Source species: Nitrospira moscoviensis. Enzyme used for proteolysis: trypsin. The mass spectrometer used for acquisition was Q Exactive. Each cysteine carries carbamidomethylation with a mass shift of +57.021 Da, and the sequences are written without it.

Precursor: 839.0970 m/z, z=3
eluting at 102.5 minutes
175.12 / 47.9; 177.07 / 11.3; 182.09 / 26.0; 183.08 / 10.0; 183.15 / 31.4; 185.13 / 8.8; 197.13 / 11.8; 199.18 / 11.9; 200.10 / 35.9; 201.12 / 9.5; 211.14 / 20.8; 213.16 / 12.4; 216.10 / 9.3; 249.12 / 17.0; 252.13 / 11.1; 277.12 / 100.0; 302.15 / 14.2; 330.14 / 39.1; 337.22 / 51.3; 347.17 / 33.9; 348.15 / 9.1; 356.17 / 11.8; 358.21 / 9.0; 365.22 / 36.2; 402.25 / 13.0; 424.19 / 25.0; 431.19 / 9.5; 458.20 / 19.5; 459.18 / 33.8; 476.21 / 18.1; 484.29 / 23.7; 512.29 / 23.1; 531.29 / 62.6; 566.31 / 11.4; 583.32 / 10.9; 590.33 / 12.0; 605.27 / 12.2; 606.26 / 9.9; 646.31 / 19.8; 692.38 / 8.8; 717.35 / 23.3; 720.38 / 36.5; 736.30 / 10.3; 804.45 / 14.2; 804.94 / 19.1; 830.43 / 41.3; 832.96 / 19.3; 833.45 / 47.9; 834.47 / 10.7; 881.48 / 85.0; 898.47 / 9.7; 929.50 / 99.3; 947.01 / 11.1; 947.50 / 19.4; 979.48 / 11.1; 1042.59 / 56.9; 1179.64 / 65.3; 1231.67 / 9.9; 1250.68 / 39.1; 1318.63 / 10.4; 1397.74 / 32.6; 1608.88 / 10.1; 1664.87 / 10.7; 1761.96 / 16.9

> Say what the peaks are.
y1 +R at 175.12; y3 +IN at 402.25; y4 +E at 531.29; y5 +D at 646.31; y6 +A at 717.35; y7 +L at 830.43; y8 +V at 929.50; y9 +I at 1042.59; y10 +H at 1179.64; y10^2 at 590.33; y11 +A at 1250.68; y12 +F at 1397.74; y14^2 +PI at 804.45; y15^2 +G at 832.96; y16 +P at 1761.96; y16^2 at 881.48; y17^2 +M at 947.01; b2 +QA at 200.10; b3 +F at 347.17; b4 +E at 476.21; b2-18 at 182.09; b2-17 at 183.08; b3-17 at 330.14; b4-18 at 458.20; b4-17 at 459.18; b5-18 at 605.27; b5-17 at 606.26; b6-18 at 736.30; b12-18 at 1318.63; internal PI-28 at 183.15; internal LA at 185.13; internal PI at 211.14; internal IV at 213.16; internal FE-28 at 249.12; internal PGP at 252.13; internal FE at 277.12; internal AFE at 348.15; internal FAH at 356.17; internal PIF at 358.21; internal PGPI at 365.22; internal FEF at 424.19; internal PGPIF at 512.29; internal PIFAH at 566.31; internal PGPIFA at 583.32; y14^2 isotope at 804.94; y17^2 isotope at 947.50

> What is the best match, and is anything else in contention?
* QAFEFMPGPIFAHIVLADEINR (99%)

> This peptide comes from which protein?
AAA+ ATPase domain-containing protein (NITMOv2_0260, A0A0K2G752), residues 88 to 109.

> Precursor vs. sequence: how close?
The calculated m/z equals 839.0983; accordingly, the error equals -1.5 ppm.

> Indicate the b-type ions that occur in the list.
b2, b3 and b4.

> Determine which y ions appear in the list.
y1, y3, y4, y5, y6, y7, y8, y9, y10, y11, y12, y14, y15, y16 and y17.